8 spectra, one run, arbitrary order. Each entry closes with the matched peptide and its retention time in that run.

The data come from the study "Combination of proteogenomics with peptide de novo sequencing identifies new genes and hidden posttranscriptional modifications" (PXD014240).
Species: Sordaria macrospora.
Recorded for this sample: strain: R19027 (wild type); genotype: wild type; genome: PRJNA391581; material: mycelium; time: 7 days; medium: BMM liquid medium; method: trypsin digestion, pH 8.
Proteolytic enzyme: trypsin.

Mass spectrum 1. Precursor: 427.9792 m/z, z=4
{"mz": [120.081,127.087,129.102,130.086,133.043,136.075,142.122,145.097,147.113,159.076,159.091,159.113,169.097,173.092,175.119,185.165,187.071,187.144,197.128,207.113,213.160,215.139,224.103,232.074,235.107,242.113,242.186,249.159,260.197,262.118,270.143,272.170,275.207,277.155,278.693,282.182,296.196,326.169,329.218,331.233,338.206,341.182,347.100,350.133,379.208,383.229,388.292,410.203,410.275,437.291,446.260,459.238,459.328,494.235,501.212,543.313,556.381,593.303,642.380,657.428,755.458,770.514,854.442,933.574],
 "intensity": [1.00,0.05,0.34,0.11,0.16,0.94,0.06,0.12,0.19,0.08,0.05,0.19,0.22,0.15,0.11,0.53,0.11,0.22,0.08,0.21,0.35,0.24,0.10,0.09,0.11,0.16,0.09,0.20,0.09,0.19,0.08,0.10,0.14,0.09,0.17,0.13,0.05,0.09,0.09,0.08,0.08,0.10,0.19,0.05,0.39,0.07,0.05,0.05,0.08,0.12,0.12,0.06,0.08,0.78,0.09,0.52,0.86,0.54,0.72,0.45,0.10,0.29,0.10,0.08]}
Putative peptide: ATSVC(cam)ADAYLTPAIKK - 99%
Marked peaks: 129.102 is y(1)-H2O | 130.086 is y(1)-NH3 | 133.043 is imm(C(cam)) | 136.075 is imm(Y) | 145.097 is a(2) | 147.113 is y(1) | 173.092 is b(2) | 242.113 is b(3)-H2O | 270.143 is TPA internal | 275.207 is y(2) | 278.693 is y(5)++ | 282.182 is PAI internal | 329.218 is y(6)++ | 341.182 is b(4)-H2O | 347.100 is C(cam)AD internal | 350.133 is DAY internal | 383.229 is LTPA internal | 388.292 is y(3) | 410.275 is PAIK internal | 459.328 is y(4) | 501.212 is b(5)-H2O | 556.381 is y(5) | 657.428 is y(6) | 770.514 is y(7) | 933.574 is y(8)
tR = 39.8 min

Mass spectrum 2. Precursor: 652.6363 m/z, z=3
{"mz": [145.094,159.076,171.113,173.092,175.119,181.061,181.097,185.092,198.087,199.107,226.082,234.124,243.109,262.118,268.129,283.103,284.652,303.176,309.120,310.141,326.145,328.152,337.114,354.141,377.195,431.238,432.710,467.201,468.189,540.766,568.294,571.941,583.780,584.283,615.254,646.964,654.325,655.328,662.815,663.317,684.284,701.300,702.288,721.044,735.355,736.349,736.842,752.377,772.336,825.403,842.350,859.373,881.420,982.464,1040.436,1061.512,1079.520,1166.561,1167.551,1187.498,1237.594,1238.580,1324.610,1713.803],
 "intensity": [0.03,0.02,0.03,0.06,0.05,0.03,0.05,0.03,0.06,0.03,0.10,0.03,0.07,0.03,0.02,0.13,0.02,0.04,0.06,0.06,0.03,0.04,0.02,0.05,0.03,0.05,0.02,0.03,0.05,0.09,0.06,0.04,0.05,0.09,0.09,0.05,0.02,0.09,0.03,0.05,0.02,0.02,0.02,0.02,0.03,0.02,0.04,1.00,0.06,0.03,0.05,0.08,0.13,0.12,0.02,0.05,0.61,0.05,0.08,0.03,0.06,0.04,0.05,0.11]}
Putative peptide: QNGANFSASPTEPSHQQR - 99%
Marked peaks: 159.076 is SA internal | 171.113 is PT-CO internal | 175.119 is y(1) | 181.097 is PT-H2O internal | 185.092 is SP internal | 199.107 is PT internal | 226.082 is b(2)-NH3 | 234.124 is NF-CO internal | 243.109 is b(2) | 262.118 is NF internal | 283.103 is b(3)-NH3 | 284.652 is y(4)++ | 303.176 is y(2) | 310.141 is PTE-H2O internal | 328.152 is PTE internal | 354.141 is b(4)-NH3 | 431.238 is y(3) | 467.201 is b(5)-H2O | 468.189 is b(5)-NH3 | 568.294 is y(4) | 583.780 is y(10)++ | 615.254 is b(6)-NH3 | 646.964 is precursor-NH3+++ | 655.328 is y(5) | 662.815 is y(12)++ | 701.300 is b(7)-H2O | 702.288 is b(7)-NH3 | 735.355 is y(6)-NH3 | 736.349 is y(13)++ | 752.377 is y(6) | 772.336 is b(8)-H2O | 859.373 is b(9)-H2O | 881.420 is y(7) | 982.464 is y(8) | 1061.512 is y(9)-H2O | 1079.520 is y(9) | 1166.561 is y(10) | 1187.498 is b(12)-NH3 | 1237.594 is y(11) | 1324.610 is y(12) | 1713.803 is y(16)
tR = 12.9 min

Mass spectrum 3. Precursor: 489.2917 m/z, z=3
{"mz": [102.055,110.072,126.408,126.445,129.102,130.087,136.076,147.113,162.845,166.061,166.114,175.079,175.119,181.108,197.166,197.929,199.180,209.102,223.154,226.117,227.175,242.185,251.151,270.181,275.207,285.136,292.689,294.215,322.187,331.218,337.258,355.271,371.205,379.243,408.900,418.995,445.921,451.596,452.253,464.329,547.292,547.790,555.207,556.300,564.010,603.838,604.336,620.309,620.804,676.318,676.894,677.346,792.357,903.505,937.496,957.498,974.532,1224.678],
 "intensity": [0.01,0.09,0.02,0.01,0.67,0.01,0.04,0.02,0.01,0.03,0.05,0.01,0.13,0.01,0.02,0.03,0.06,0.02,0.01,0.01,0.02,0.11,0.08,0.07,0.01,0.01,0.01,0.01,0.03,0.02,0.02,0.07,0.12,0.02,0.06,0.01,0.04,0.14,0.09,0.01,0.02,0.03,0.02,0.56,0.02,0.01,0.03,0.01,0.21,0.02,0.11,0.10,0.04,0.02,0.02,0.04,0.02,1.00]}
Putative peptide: IKIHAAGLTTERR - 99%
Marked peaks: 102.055 is imm(E) | 110.072 is imm(H) | 166.114 is y(2)++ | 175.119 is y(1) | 181.108 is HA-CO internal | 209.102 is HA internal | 223.154 is IH-CO internal | 242.185 is b(2) | 251.151 is IH internal | 322.187 is IHA internal | 331.218 is y(2) | 337.258 is b(3)-H2O | 355.271 is b(3) | 371.205 is y(10)+++ | 379.243 is KIH internal | 408.900 is y(11)+++ | 451.596 is y(12)+++ | 452.253 is y(8)++ | 547.292 is y(10)-H2O++ | 547.790 is y(10)-NH3++ | 556.300 is y(10)++ | 603.838 is y(11)-H2O++ | 604.336 is y(11)-NH3++ | 676.894 is y(12)++ | 903.505 is y(8) | 957.498 is y(9)-NH3 | 974.532 is y(9) | 1224.678 is y(11)
tR = 10.1 min

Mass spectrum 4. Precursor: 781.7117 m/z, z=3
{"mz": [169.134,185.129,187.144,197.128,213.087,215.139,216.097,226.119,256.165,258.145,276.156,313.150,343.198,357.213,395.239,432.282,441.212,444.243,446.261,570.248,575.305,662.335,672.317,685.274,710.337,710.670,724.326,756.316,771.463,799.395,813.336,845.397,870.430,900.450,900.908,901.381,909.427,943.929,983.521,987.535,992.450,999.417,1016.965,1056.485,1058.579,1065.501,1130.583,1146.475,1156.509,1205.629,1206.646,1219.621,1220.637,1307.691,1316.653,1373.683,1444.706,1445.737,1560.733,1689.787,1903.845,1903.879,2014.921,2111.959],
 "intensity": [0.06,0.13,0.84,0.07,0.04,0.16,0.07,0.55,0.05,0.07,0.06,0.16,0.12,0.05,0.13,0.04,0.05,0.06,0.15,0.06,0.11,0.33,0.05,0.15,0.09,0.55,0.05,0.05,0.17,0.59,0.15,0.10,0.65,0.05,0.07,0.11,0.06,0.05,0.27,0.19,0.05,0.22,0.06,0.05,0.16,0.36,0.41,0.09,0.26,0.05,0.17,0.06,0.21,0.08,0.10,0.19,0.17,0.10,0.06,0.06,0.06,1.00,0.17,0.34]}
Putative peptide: TLPQSQEDAGWFLAHSEGLEK - 98%
Marked peaks: 187.144 is a(2) | 197.128 is b(2)-H2O | 215.139 is b(2) | 216.097 is QS internal | 226.119 is PQ internal | 258.145 is y(2)-H2O | 276.156 is y(2) | 313.150 is PQS internal | 441.212 is PQSQ internal | 446.261 is y(4) | 570.248 is PQSQE internal | 575.305 is y(5) | 662.335 is y(6) | 685.274 is PQSQED internal | 710.337 is y(19)+++ | 799.395 is y(7) | 870.430 is y(8) | 943.929 is y(17)-NH3++ | 983.521 is y(9) | 1056.485 is y(19)-NH3++ | 1130.583 is y(10) | 1316.653 is y(11) | 1373.683 is y(12) | 1903.879 is y(17) | 2014.921 is y(18)-NH3 | 2111.959 is y(19)-NH3
Apparently also in the isolation window: LAATFASEPEITIAK [z=2] - 185.129 is b(2) | 256.165 is b(3) | 357.213 is b(4) | 432.282 is y(4) | 771.463 is y(7) | 987.535 is y(9) | 1058.579 is y(10)
tR = 61.2 min

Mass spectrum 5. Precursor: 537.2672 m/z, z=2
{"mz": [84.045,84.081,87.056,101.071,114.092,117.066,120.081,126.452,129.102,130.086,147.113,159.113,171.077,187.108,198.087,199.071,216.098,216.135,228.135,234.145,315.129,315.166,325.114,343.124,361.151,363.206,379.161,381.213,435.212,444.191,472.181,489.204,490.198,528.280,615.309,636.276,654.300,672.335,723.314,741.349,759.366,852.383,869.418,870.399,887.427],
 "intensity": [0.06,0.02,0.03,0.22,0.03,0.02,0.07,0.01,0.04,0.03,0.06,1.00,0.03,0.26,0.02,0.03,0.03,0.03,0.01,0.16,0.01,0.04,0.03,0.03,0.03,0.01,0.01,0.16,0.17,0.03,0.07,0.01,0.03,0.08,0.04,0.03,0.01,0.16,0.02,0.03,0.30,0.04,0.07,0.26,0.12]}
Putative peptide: SVQSGSFFSK - 99%
Marked peaks: 84.045 is imm(Q-NH3) | 84.081 is imm(K-NH3) | 101.071 is imm(Q) | 120.081 is imm(F) | 129.102 is y(1)-H2O | 130.086 is y(1)-NH3 | 147.113 is y(1) | 159.113 is a(2) | 187.108 is b(2) | 198.087 is QS-H2O internal | 216.098 is QS internal | 216.135 is y(2)-H2O | 228.135 is VQ internal | 234.145 is y(2) | 315.166 is b(3) | 363.206 is y(3)-H2O | 379.161 is SGSF internal | 381.213 is y(3) | 435.212 is y(8)-H2O++ | 528.280 is y(4) | 615.309 is y(5) | 672.335 is y(6) | 741.349 is y(7)-H2O | 759.366 is y(7) | 869.418 is y(8)-H2O | 870.399 is y(8)-NH3 | 887.427 is y(8)
tR = 27.5 min

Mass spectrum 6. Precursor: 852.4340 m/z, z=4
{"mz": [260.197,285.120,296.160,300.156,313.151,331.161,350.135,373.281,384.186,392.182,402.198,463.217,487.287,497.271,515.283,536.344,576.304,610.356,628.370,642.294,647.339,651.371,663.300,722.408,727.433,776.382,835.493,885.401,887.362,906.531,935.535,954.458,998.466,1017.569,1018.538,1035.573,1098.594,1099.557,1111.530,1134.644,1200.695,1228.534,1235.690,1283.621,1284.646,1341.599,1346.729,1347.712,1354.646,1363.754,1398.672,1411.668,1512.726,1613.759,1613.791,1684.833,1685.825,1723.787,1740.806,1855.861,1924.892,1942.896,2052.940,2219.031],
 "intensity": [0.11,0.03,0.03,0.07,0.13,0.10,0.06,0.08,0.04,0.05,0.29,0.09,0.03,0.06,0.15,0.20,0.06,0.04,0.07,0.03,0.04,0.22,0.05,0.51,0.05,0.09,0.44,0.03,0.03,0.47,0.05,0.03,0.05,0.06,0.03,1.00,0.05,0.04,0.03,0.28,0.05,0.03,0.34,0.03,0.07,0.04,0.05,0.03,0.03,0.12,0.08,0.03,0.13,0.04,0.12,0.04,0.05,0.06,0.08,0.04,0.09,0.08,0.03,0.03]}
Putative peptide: TTQAILVAHYGENNTAGNSTQTVEALADYLIK - 99%
Marked peaks: 260.197 is y(2) | 300.156 is VEA internal | 313.151 is b(3)-H2O | 331.161 is b(3) | 350.135 is YGE internal | 373.281 is y(3) | 384.186 is b(4)-H2O | 392.182 is DYL internal | 402.198 is b(4) | 463.217 is LADY internal | 487.287 is a(5) | 497.271 is b(5)-H2O | 515.283 is b(5) | 536.344 is y(4) | 610.356 is b(6)-H2O | 628.370 is b(6) | 651.371 is y(5) | 722.408 is y(6) | 727.433 is b(7) | 835.493 is y(7) | 906.531 is y(8) | 935.535 is b(9) | 1017.569 is y(9)-H2O | 1018.538 is y(9)-NH3 | 1035.573 is y(9) | 1098.594 is b(10) | 1134.644 is y(10) | 1235.690 is y(11) | 1284.646 is b(12) | 1346.729 is y(12)-NH3 | 1363.754 is y(12) | 1613.791 is b(15) | 1684.833 is b(16) | 1685.825 is b(16) isotope
tR = 84.9 min

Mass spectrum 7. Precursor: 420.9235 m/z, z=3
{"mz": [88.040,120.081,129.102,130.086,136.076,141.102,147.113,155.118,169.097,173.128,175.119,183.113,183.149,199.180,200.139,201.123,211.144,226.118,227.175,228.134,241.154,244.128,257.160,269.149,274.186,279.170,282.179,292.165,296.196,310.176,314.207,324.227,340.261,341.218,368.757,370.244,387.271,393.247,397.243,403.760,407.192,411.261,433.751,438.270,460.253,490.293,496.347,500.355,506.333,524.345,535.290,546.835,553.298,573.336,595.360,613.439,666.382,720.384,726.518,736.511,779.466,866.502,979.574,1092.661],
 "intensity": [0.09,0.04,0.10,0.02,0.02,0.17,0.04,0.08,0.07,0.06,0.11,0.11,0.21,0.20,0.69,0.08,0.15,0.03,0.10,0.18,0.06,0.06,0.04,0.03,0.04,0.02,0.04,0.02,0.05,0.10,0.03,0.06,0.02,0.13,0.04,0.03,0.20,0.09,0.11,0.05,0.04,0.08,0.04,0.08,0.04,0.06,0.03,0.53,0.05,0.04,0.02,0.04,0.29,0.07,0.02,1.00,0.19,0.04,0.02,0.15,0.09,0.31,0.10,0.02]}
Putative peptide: APLLSLIDKYK - 99%
Marked peaks: 88.040 is imm(D) | 129.102 is y(1)-H2O | 130.086 is y(1)-NH3 | 136.076 is imm(Y) | 141.102 is a(2) | 147.113 is y(1) | 169.097 is b(2) | 282.179 is b(3) | 292.165 is y(2)-H2O | 296.196 is LLS-H2O internal | 310.176 is y(2) | 314.207 is LLS internal | 324.227 is PLL internal | 397.243 is y(10)+++ | 407.192 is DKY internal | 411.261 is PLLS internal | 433.751 is y(7)++ | 438.270 is y(3) | 490.293 is y(8)++ | 524.345 is PLLSL internal | 535.290 is y(4)-H2O | 546.835 is y(9)++ | 553.298 is y(4) | 595.360 is y(10)++ | 666.382 is y(5) | 779.466 is y(6) | 866.502 is y(7) | 979.574 is y(8) | 1092.661 is y(9)
Apparently also in the isolation window: NLLILVR [z=2] - 175.119 is y(1) | 228.134 is b(2) | 274.186 is y(2) | 341.218 is b(3) | 387.271 is y(3) | 500.355 is y(4) | 613.439 is y(5) | 726.518 is y(6)
tR = 56.9 min

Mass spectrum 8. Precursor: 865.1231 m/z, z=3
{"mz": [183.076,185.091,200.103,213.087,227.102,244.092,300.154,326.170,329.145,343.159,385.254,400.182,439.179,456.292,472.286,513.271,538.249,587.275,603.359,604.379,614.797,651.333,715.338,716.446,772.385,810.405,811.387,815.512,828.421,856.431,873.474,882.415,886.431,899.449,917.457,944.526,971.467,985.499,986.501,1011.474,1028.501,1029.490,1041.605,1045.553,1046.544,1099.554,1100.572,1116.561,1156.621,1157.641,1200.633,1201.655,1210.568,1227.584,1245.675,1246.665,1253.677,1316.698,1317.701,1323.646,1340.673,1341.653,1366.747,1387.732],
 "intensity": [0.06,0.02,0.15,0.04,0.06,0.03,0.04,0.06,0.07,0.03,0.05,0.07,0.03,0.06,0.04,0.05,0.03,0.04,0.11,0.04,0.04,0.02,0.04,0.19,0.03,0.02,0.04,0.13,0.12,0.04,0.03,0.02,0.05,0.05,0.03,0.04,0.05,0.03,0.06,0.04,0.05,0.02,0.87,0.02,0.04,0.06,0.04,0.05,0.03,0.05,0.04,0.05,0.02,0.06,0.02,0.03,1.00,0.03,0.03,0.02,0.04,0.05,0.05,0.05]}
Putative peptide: AQEAIKTNDQQLPDPEVIFAPLR - 99%
Marked peaks: 183.076 is b(2)-NH3 | 185.091 is PD-CO internal | 200.103 is b(2) | 213.087 is PD internal | 227.102 is PE internal | 244.092 is DQ internal | 326.170 is LPD internal | 329.145 is b(3) | 385.254 is y(3) | 400.182 is b(4) | 439.179 is PDPE internal | 456.292 is y(4) | 513.271 is b(5) | 538.249 is PDPEV internal | 603.359 is y(5) | 651.333 is PDPEVI internal | 716.446 is y(6) | 815.512 is y(7) | 971.467 is b(9) | 1041.605 is y(9) | 1156.621 is y(10) | 1210.568 is b(11)-NH3 | 1227.584 is b(11) | 1253.677 is y(11) | 1323.646 is b(12)-NH3 | 1340.673 is b(12) | 1366.747 is y(12)
tR = 75.2 min